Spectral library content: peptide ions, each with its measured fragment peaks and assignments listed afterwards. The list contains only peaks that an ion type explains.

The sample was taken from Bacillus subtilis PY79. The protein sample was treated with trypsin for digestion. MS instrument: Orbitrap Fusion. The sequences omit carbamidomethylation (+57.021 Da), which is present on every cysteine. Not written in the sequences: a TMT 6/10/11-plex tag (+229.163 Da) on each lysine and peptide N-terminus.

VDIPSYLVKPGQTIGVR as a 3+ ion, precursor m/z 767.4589
mz[136.08]=17 "immonium Y";mz[175.12]=22 "y1+";mz[230.17]=100 "tag ion";mz[283.14]=6 "internal PGQ";mz[301.24]=15 "a1+";
mz[329.24]=12 "b1+";mz[348.16]=7 "internal PSY";mz[384.19]=6 "internal PGQT";mz[444.27]=96 "b2+";mz[461.24]=7 "internal IPSY";
mz[529.36]=10 "a3+";mz[557.35]=28 "b3+";mz[737.46]=14 "b9++";mz[741.44]=15 "b5+";mz[810.45]=7 "y8-NH3+";
mz[827.48]=76 "y8+";mz[876.50]=7 "a6+";mz[904.50]=13 "b6+";mz[917.57]=9 "internal PSYLVK";mz[1017.59]=13 "b7+";
mz[1116.65]=11 "b8+";mz[1184.73]=25 "y9+";mz[1283.80]=12 "y10+";mz[1396.89]=10 "y11+";mz[1744.03]=42 "y14+";
mz[1972.15]=13 "y16+"
Reliability: 99%